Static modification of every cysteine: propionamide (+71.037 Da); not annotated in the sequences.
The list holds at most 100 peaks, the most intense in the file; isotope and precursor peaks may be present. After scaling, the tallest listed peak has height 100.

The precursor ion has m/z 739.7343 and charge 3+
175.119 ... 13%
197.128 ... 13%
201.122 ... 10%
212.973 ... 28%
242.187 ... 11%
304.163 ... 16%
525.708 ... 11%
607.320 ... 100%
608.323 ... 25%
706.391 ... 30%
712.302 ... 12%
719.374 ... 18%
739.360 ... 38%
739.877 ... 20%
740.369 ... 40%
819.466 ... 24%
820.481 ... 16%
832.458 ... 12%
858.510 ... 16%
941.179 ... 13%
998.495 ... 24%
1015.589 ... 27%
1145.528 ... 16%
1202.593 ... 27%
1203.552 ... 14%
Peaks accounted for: 175.12 y1; 197.13 PV internal; 242.19 b2; 304.16 y5^2; 607.32 y5; 608.32 y5 isotope; 706.39 y6; 819.47 y7; 832.46 b8; 1015.59 y9; 1202.59 b12
Sequences that fit:
1. LKPSTAYAPEGSPVLVPAYTR (90%)
Formula: C102H161N25O30; Calculated mass: 2216.1841 Da; Precursor mass error: -1.4 ppm; Share of listed intensity explained: 52%; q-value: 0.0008; Organism: Bos taurus

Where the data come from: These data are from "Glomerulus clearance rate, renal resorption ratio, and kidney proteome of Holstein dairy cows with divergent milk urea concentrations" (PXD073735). Source organism: Bos taurus. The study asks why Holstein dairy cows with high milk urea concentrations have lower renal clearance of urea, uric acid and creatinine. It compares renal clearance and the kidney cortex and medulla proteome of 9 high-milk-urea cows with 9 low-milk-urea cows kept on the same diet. Proteins were cut into peptides with trypsin. Acquisition was done on Q Exactive HF.